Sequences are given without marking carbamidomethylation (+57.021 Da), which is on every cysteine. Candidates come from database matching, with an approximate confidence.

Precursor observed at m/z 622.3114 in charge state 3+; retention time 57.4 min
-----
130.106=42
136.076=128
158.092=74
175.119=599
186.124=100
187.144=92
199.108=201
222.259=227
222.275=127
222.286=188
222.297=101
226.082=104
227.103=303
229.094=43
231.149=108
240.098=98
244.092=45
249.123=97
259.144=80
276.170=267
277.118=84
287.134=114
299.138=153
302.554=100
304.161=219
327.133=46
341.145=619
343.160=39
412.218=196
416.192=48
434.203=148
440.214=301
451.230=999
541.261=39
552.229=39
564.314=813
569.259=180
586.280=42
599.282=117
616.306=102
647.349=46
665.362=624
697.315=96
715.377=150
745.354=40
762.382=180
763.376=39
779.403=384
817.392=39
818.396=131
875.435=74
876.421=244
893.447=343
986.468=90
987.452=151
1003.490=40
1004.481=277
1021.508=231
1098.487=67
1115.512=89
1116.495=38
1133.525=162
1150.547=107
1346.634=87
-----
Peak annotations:
158.092: y1-NH3
175.119: y1
199.108: int PE-CO
226.082: int EN-H2O
227.103: int PE
229.094: int NN
244.092: int EN
249.123: int FE-CO
259.144: b2-NH3
276.170: b2
277.118: int FE
287.134: y2-NH3
304.161: y2
341.145: int PEN
343.160: int ENV
434.203: y3-NH3
440.214: int PENV
451.230: y3
564.314: y4
569.259: int PENVE
599.282: b5-NH3
616.306: b5
647.349: y5-H2O
665.362: y5
697.315: int PENVEQ
715.377: b6
762.382: y6-NH3
779.403: y6
875.435: y7-H2O
876.421: y7-NH3
893.447: y7
1003.490: y8-H2O
1004.481: y8-NH3
1021.508: y8
1133.525: y9-NH3
1150.547: y9
1346.634: y11-NH3
Proposed sequence: FKPENVEQNNTIFER
Assignment confidence: 99%
PTMs: none
Precursor mass error: +0.5 ppm
Explained intensity: 77%
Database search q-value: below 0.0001
Precursor neutral mass: 1863.912 Da

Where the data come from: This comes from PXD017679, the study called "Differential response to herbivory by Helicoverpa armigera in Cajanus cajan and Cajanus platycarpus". Species: Cajanus cajan. Sample conditions: material: leaf. Peptides were generated by digestion with trypsin. Analysis was carried out on Q Exactive HF.